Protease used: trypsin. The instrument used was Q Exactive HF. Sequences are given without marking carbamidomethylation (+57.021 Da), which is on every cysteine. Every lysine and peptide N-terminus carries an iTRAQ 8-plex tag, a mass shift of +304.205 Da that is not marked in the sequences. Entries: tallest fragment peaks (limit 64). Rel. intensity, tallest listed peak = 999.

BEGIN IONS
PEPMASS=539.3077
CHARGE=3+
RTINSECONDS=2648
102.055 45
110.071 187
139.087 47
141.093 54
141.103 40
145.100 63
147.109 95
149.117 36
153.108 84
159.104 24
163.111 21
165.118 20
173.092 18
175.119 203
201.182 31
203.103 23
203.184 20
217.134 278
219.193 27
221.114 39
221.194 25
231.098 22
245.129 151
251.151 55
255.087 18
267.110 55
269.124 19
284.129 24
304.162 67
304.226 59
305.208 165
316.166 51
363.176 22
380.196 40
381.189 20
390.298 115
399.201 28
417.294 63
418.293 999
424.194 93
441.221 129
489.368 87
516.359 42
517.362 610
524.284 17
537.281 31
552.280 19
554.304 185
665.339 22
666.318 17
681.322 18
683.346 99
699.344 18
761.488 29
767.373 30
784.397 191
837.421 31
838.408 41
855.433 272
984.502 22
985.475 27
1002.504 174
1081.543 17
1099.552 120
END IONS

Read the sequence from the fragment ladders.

The precursor ion (m/z 539.3077, charge 3+) has a neutral mass of 1614.901 Da.

The y ladder begins at 19.018 (water plus a proton) and is read from the C-terminus:
y1 175.119: +156.101 = R
y2 304.162: +129.043 = E
y3 441.221: +137.059 = H
y4 554.304: +113.083 = L/I
y5 683.346: +129.042 = E
y6 784.397: +101.051 = T
y7 855.433: +71.036 = A
y8 1002.504: +147.071 = F
y9 1099.552: +97.048 = P
Intact peptide (MH+) less the final y ion: 516.36 = a gap, perhaps L/I + V, after taking off the terminal +304.21

Take a proton (1.007) as the start and read the b series from the N-terminus:
b1 418.293: +417.286 = L/I with the terminal +304.21
b2 517.362: +99.069 = V
b4 761.488: +244.126 = a gap, perhaps F + P, or L/I + M

The assignment is LVPFATELHER, and calculation gives its mass as 1614.904 Da. The ladders do not distinguish L from I.

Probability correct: 99%
Explained peaks: 102.055 = imm E | 110.071 = imm H | 173.092 = AT internal | 175.119 = y1 | 203.103 = TE-CO internal | 217.134 = PF-CO internal | 221.114 = y3^2 | 231.098 = TE internal | 245.129 = PF internal | 251.151 = LH internal | 267.110 = HE internal | 304.162 = y2 | 316.166 = PFA internal | 380.196 = ELH internal | 390.298 = a1 | 418.293 = b1 | 424.194 = y3-NH3 | 441.221 = y3 | 489.368 = a2 | 517.362 = b2 | 537.281 = y4-NH3 | 554.304 = y4 | 665.339 = y5-H2O | 666.318 = y5-NH3 | 683.346 = y5 | 761.488 = b4 | 767.373 = y6-NH3 | 784.397 = y6 | 837.421 = y7-H2O | 838.408 = y7-NH3 | 855.433 = y7 | 985.475 = y8-NH3 | 1002.504 = y8 | 1081.543 = y9-H2O | 1099.552 = y9